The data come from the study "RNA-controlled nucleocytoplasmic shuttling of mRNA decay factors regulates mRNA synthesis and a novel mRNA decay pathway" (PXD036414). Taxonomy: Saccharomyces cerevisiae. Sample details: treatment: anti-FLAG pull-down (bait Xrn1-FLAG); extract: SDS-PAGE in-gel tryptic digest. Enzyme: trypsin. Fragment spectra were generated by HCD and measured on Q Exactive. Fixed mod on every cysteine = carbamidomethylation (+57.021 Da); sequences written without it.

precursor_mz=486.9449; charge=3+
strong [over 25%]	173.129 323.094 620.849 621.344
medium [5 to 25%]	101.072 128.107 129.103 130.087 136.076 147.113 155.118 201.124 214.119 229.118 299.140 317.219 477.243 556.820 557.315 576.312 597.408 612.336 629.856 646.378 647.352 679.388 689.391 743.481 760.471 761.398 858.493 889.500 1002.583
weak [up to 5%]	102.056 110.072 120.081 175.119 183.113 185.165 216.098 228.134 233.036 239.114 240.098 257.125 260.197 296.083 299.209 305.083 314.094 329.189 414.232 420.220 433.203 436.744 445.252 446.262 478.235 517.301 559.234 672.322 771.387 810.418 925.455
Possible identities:
  TVQQIKDSLEGLK	almost certain
Modifications: none
Chemical formula: C63H111N17O22
Precursor mass error: +2.7 ppm
Share of listed intensity explained: 61%
Protein match: RNA polymerase-associated protein CTR9 (CTR9, P89105)
Residues: 842-854
Residues the ladder does not order: S8-L9
What each peak is:
101.072,imm(Q)
102.056,imm(E)
129.103,y1-18
130.087,y1-17
147.113,y1
173.129,a2
183.113,b2-18
201.124,b2
228.134,internal-VQ
257.125,internal-QQ
260.197,y2
299.209,y3-18
317.219,y3
436.744,y8-17^2
445.252,y8^2
446.262,y4
556.820,y10-18^2
557.315,y10-17^2
620.849,y11-18^2
621.344,y11-17^2
629.856,y11^2
646.378,y6
679.388,y12^2
761.398,y7
889.500,y8
1002.583,y9